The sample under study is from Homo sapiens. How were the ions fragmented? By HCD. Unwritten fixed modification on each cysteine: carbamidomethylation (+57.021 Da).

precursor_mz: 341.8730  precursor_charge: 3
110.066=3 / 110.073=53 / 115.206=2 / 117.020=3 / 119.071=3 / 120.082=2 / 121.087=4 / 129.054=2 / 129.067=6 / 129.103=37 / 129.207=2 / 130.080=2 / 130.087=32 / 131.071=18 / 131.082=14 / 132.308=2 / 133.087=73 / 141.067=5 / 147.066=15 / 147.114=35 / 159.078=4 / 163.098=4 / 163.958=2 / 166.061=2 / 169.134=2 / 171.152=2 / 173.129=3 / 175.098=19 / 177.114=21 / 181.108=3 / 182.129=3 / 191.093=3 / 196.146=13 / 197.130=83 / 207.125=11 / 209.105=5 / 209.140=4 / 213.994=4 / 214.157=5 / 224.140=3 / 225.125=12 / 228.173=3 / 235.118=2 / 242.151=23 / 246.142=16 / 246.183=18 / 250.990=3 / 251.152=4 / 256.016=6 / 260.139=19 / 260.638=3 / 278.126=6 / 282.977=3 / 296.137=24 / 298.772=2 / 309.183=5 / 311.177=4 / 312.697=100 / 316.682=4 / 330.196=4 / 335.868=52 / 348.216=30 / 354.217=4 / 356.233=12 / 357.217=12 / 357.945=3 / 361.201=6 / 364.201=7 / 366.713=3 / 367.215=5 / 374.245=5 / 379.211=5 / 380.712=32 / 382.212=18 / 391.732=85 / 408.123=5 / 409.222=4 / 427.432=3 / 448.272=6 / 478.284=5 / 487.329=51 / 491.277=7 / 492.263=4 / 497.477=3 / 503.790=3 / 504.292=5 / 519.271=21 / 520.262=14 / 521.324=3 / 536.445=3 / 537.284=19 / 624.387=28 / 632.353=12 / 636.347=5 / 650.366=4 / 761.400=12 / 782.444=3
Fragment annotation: {"y1": 147.114, "y2": 246.183, "y3": 374.245, "y4": 487.329, "y5": 624.387, "y5²⁺": 312.697, "y6²⁺": 348.216, "y7²⁺": 391.732, "y8²⁺": 448.272, "b2": 242.151, "b5": 537.284, "b6": 650.366, "y1-H2O": 129.103, "y1-NH3": 130.087, "y2-H2O": 228.173, "y3-H2O": 356.233, "y3-NH3": 357.217, "b2-H2O": 224.140, "b2-NH3": 225.125, "b3-H2O": 311.177, "b4-H2O": 382.212, "b5-H2O": 519.271, "b5-H2O²⁺": 260.139, "b6-H2O": 632.353, "b6-H2O²⁺": 316.682, "b7-NH3": 761.400, "b7-H2O²⁺": 380.712, "a2": 214.157, "p-H2O³⁺": 335.868, "internal SA-CO": 131.082, "internal SA-H2O": 141.067, "internal SA": 159.078, "internal AH-CO": 181.108, "internal AH": 209.105, "internal HL": 251.152, "internal SAH-H2O": 278.126, "internal SAH": 296.137, "internal HLQ": 379.211, "internal LSAH": 409.222, "internal HLQV": 478.284, "imm. H": 110.073}
Likeliest peptide: QLSAHLQVK, very strong
Chemical formula: C45H78N14O13; Intensity explained: 65%; Bonds covered: 8 of 8; From protein: Lysosome-associated membrane glycoprotein 3 (LAMP3, Q9UQV4); Precursor neutral mass: 1022.597 Da; Order not shown by the fragments: none